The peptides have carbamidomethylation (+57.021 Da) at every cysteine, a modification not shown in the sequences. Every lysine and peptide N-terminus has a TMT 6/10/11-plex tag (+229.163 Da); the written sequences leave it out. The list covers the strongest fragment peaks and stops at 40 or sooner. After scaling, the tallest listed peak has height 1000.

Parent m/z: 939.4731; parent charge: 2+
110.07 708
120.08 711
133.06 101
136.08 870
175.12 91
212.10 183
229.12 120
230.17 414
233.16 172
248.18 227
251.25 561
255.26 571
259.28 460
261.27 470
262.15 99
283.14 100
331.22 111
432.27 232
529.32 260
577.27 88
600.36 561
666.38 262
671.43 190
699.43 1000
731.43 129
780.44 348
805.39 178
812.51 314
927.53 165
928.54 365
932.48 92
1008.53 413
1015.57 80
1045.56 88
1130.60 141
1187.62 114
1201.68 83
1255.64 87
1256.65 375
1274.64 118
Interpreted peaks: 331.22: b1, 432.27: b2, 529.32: b3, 600.36: b4, 699.43: b5, 812.51: b6, 927.53: b7, 1255.64: b11-H2O, 671.43: a5, 120.08: immonium F, 136.08: immonium Y, 230.17: intact tag
Possible peptides:
  TTPAVLDSDGSYFLY	confident, 99%
Modifications: only the fixed ones | Intensity explained: 42% | Neutral mass: 1876.932 Da | Termini: one end was not made by the enzyme

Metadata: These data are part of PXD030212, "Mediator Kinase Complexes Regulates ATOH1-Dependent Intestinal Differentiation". Taxon: Mus musculus. The study asks how the Mediator kinases CDK8 and CDK19 control intestinal secretory cell differentiation. Mouse small intestinal organoids lacking both kinases were compared with wild-type organoids by phospho-proteomics, and Mediator and SWI/SNF interactors were identified by immunoprecipitation (MED1, MED12, ARID1A, IgG controls). The one deposited run is a TMT-multiplexed mix of conditions. Sample conditions: material: small intestinal organoids. For digestion, trypsin was used. Instrument used: Orbitrap Exploris 480.